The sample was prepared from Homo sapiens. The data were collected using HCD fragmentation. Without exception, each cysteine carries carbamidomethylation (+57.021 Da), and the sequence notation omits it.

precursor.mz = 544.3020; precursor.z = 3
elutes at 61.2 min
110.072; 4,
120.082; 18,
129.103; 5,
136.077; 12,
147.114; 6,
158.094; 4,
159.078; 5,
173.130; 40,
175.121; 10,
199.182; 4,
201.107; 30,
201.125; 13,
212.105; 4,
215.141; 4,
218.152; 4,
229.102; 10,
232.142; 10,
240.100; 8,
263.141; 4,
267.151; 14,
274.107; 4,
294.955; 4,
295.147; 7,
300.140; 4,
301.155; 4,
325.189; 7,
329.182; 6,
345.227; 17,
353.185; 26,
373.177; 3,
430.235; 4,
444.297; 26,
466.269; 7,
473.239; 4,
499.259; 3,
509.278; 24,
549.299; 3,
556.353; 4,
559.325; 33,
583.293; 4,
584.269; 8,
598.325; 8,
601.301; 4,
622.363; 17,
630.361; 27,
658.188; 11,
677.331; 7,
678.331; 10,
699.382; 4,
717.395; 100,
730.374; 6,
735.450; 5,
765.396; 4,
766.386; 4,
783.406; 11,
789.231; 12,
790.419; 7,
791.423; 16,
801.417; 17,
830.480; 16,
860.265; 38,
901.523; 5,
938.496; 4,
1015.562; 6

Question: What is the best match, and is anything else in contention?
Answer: {"SIQTSVNALSADVLGR": 0.99}

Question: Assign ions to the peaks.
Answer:
- y1-NH3, 158.094
- int SA, 159.078
- a2, 173.130
- y1, 175.121
- b2, 201.125
- y2, 232.142
- int SAD, 274.107
- int SVN, 301.155
- b3, 329.182
- y3, 345.227
- int SADV, 373.177
- b4, 430.235
- y4, 444.297
- b5-H2O, 499.259
- y5, 559.325
- b6-H2O, 598.325
- y6, 630.361
- y7-H2O, 699.382
- y7, 717.395
- b7, 730.374
- b8-H2O, 783.406
- b8, 801.417
- y8, 830.480
- y9, 901.523
- y10, 1015.562

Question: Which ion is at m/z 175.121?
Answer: Ion y1 is the peak at m/z 175.121: the last residue (R), charge 1+.

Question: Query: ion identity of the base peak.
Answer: m/z 717.395 = y7; the last 7 residues (SADVLGR), charge 1+.